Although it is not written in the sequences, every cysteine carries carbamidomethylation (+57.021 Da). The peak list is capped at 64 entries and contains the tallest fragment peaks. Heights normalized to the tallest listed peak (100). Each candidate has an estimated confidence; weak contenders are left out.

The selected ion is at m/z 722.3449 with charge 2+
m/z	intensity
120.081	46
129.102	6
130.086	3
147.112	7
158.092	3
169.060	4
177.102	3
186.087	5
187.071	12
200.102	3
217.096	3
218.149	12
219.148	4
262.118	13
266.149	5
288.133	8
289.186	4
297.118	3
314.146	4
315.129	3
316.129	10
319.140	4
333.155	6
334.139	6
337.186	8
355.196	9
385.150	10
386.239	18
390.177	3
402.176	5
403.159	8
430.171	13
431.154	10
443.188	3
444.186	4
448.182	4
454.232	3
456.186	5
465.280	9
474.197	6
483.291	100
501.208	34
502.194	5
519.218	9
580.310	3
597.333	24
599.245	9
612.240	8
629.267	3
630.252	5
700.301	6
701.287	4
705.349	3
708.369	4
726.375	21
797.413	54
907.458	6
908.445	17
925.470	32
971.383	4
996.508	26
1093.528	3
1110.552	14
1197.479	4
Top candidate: EGFNAQAENPPAAK 99%
Modified residues: none
Formula: C62H94N18O22
Calculated monoisotopic mass: 1442.6790 Da
Precursor error: -2.6 ppm
Cleavages seen: 12 of 13
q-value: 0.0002
Protein match: Uncharacterized skeletal organic matrix protein 5-like (LOC116303606, A0A6P8IS24)
Protein positions: 122-135
Measured neutral mass: 1442.675 Da
Stretches of unproven order: E1-G2
Fragment matches: immonium F at 120.081 | y1-18 at 129.102 | y1-17 at 130.086 | y1 at 147.112 | internal NA-28 at 158.092 | b2-18 at 169.060 | internal NA at 186.087 | b2 at 187.071 | internal AQ at 200.102 | y2 at 218.149 | internal FN at 262.118 | internal PPA at 266.149 | y3 at 289.186 | internal AEN-18 at 297.118 | internal NAQ at 314.146 | internal AEN at 315.129 | b3-18 at 316.129 | internal GFN at 319.140 | internal FNA at 333.155 | b3 at 334.139 | internal PPAA at 337.186 | y4 at 386.239 | internal GFNA at 390.177 | b4-18 at 430.171 | b4-17 at 431.154 | internal QAEN at 443.188 | b4 at 448.182 | y9-18(2+) at 454.232 | y5 at 483.291 | b5-18 at 501.208 | b5-17 at 502.194 | b5 at 519.218 | y6-17 at 580.310 | y6 at 597.333 | b6-18 at 629.267 | b6-17 at 630.252 | b7-18 at 700.301 | b7-17 at 701.287 | y7-18 at 708.369 | y7 at 726.375 | y8 at 797.413 | y9-18 at 907.458 | y9-17 at 908.445 | y9 at 925.470 | y10 at 996.508 | y11-17 at 1093.528 | y11 at 1110.552

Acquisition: organism=Actinia fragacea. Conditions of this sample: material: nematocysts; extract: SDT buffer protein extract, trypsin digest. The sample was digested using trypsin. Mass spectrometer: Q Exactive HF.